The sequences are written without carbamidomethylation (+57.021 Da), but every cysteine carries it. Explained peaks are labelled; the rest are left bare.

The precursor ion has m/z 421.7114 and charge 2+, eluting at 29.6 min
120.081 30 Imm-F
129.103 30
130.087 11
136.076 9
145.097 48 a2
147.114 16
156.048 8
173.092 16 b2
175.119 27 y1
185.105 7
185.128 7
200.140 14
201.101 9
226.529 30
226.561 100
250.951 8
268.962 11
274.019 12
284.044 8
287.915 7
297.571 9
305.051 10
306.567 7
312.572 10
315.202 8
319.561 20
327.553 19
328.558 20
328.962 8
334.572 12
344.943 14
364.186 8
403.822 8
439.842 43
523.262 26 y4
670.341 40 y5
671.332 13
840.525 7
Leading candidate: TAFNSFR, 0.80

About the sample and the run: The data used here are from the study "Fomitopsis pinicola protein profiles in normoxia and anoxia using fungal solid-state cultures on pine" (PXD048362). The sample was sourced from Fomitopsis pinicola. Peptides were produced with trypsin as the protease. Acquisition instrument: Orbitrap Exploris 480.